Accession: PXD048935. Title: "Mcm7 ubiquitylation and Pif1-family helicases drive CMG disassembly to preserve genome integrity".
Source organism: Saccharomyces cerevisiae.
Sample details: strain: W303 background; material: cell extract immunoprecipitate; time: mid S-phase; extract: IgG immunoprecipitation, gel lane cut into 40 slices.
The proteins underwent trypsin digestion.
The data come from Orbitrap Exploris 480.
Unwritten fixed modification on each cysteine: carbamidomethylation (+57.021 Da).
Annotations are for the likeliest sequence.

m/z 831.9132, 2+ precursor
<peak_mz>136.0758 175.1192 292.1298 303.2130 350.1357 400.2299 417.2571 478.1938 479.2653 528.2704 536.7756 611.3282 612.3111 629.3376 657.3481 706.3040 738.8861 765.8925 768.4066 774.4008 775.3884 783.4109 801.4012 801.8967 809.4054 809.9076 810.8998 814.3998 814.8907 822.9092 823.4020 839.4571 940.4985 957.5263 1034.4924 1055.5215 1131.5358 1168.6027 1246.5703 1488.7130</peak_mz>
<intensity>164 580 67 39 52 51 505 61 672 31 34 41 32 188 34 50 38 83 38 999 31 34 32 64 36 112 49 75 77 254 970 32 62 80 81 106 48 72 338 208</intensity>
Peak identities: y1 +R = 175.1192, y2 +K = 303.2130, y3 +N = 417.2571, y5 +PD = 629.3376, y8 +TAR = 957.5263, y8²⁺ = 479.2653, y9²⁺ +D = 536.7756, y11²⁺ +QL = 657.3481, y12²⁺ +Y = 738.8861, y13²⁺ +A = 774.4008, b3 +N[Deamidated]AY = 350.1357, b4 +Q = 478.1938, b6 +LD = 706.3040, b9 +TAR = 1034.4924, b10 +P = 1131.5358, b11 +D = 1246.5703, b13 +NK = 1488.7130, y3-NH3 = 400.2299, y5-H2O = 611.3282, y5-NH3 = 612.3111, y6-NH3 = 768.4066, y7-NH3 = 839.4571, y8-NH3 = 940.4985, y9-NH3 = 1055.5215, y9-NH3²⁺ = 528.2704, y10-NH3 = 1168.6027, y13-NH3²⁺ = 765.8925, p-H2O²⁺ = 822.9092, p-NH3²⁺ = 823.4020, int YQ = 292.1298, Imm-Y = 136.0758
Possible peptides:
  N[Deamidated]AYQLDTARPDNKR (99%)
PTMs: deamidation on N1 | Chemical formula: C69H111N23O25 | Monoisotopic mass: 1661.8121 Da | Precursor error: -0.2 ppm | Intensity explained: 92% | Backbone bonds with an ion: 11 of 13 | Protein match: Protein DIA2 (DIA2, Q08496) | Taxon: Saccharomyces cerevisiae | Observed mass: 1661.812 Da | Order taken from the database: T7-R9